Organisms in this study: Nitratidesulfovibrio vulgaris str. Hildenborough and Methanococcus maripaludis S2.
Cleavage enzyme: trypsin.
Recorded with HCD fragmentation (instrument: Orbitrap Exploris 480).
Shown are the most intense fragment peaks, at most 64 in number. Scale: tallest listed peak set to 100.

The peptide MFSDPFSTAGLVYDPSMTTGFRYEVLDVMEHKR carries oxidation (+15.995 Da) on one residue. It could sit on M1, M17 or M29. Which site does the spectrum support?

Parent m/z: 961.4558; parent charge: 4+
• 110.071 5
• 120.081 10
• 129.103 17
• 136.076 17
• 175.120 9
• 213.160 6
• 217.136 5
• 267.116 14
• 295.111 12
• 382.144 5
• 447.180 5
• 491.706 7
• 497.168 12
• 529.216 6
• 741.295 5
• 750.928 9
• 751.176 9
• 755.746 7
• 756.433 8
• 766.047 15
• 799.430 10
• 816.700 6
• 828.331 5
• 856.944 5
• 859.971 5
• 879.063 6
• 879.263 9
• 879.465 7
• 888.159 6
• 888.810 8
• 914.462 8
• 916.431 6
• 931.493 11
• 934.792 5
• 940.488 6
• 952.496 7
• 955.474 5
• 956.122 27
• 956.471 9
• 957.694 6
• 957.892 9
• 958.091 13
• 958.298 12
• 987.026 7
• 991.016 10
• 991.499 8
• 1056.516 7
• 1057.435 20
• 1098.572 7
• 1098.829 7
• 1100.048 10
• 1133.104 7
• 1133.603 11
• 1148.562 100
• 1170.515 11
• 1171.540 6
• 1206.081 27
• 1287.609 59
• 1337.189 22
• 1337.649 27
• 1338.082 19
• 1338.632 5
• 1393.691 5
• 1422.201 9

The ions y19++ at 1148.562, y20++ at 1206.081 and y21++ at 1287.609 fit M1 and not M17. It is M1, and not M29, that fits y19++ at 1148.562, y20++ at 1206.081 and y21++ at 1287.609. So it is M1: M(+15.99)FSDPFSTAGLVYDPSMTTGFRYEVLDVMEHKR.

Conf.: 0.99
Peaks accounted for:
175.120: y1
799.430: y6
914.462: y7
940.488: y15++
991.016: y16++
1056.516: y17++
1100.048: y18++
1148.562: y19++
766.047: y19+++
1206.081: y20++
1287.609: y21++
1393.691: y23++
1422.201: y24++
295.111: b2
382.144: b3
497.168: b4
741.295: b6
828.331: b7
1057.435: b10
1170.515: b11
267.116: a2
213.160: int LV
110.071: Imm-H
120.081: Imm-F
136.076: Imm-Y